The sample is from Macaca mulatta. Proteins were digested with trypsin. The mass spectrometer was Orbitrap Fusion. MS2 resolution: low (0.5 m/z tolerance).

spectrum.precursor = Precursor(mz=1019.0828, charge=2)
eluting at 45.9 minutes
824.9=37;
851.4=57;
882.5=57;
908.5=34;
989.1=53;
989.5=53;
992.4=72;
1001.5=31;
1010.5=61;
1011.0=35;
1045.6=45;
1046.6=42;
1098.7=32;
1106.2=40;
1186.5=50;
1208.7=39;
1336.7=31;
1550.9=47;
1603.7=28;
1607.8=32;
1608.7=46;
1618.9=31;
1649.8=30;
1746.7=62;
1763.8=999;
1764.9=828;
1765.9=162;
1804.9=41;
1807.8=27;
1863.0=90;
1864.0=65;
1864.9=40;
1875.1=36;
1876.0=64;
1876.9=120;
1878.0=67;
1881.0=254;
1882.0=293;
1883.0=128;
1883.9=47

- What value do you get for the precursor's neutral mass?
  2036.151 Da; that is (m/z − 1.00728) times 2.

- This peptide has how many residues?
  The peptide has 12 residues.

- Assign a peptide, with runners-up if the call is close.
  (tmtpro)-NK(tmtpro)GHYQNVVDVR (0.99)

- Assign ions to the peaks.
  b(10) at 1763.8 | b(10) 13C at 1764.9 | b(11) at 1863.0 | y(8) at 992.4 | b(11) 13C at 1864.0 | b(2) at 851.4 | y(10) at 1186.5 | b(4) at 1045.6 | b(5) at 1208.7 | b(3) at 908.5 | y(11) at 1618.9 | b(6) at 1336.7

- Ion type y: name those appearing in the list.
  y8, y10 and y11.

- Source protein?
  Semenogelin II (A0A5F8AN13), residues 210 to 221 (shared; other genes: 2).